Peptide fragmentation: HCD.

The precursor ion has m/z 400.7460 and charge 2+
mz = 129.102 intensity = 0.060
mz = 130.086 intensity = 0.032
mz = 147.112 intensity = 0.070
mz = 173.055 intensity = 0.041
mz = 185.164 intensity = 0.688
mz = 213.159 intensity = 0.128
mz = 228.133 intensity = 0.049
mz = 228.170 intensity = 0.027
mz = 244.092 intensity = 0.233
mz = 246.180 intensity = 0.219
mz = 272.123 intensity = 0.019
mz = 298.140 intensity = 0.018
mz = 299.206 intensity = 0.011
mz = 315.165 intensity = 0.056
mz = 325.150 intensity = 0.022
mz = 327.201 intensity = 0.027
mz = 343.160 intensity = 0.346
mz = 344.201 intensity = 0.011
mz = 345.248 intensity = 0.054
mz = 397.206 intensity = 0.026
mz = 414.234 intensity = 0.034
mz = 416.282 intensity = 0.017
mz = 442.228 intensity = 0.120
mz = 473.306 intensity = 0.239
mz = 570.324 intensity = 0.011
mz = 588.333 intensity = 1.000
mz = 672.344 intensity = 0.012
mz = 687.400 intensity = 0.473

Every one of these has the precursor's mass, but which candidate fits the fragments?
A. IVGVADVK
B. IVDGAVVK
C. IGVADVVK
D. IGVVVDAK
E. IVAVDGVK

IVDGAVVK, listed as B.

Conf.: firm, 99%
Fragment annotation: 147.112: y1, 246.180: y2, 345.248: y3, 416.282: y4, 473.306: y5, 588.333: y6, 687.400: y7, 344.201: y7++, 213.159: b2, 129.102: y1-H2O, 130.086: y1-NH3, 228.170: y2-H2O, 570.324: y6-H2O, 185.164: a2, 173.055: internal DG, 228.133: internal GAV, 244.092: internal DGA, 272.123: internal VDG, 327.201: internal GAVV, 343.160: internal VDGA